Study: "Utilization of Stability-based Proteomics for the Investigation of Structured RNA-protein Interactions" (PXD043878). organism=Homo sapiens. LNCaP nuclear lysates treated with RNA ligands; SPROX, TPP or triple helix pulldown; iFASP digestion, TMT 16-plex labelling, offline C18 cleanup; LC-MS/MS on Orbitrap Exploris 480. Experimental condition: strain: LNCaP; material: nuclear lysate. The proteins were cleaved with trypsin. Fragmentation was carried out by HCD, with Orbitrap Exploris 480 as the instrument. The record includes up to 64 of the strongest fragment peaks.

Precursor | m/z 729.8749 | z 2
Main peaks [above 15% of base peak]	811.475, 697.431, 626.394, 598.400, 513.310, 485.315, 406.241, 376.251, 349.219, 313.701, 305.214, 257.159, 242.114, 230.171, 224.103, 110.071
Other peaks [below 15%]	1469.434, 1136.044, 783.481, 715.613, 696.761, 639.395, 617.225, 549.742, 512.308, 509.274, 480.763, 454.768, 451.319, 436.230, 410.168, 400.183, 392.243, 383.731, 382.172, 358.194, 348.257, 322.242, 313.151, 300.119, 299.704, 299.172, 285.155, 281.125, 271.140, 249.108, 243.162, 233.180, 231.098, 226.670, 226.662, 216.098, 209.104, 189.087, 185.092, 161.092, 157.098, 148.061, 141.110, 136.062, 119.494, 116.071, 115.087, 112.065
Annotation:
ion	m/z
imm H	110.071
y1	148.061
internal-PS-CO	157.098
internal-ST-CO	161.092
internal-PS	185.092
internal-ST	189.087
internal-SGA	216.098
internal-PSG-H2O	224.103
y2-H2O	231.098
internal-PSG	242.114
y2	249.108
internal-IAN	299.172
tag ion	305.214
internal-PSGA	313.151
a1	348.257
b1	376.251
internal-PSGAS	400.183
internal-HIAN	436.230
b6^2+	454.768
a2	485.315
b2	513.310
a3	598.400
b3	626.394
b4	697.431
a5	783.481
b5	811.475
Suggested sequence: [TMTpro]-AHIANPSGASTE [0.99]
Chemical formula: C55[13C]7H100N16[15N]2O22
Theoretical neutral mass: 1457.7435 Da
Explained intensity: 60%
Bonds covered: 8 of 11
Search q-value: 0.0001
Protein match: Filamin-B (FLNB, O75369)
Species: Homo sapiens
Neutral mass: 1457.735 Da
Cleavage: one end was not made by the enzyme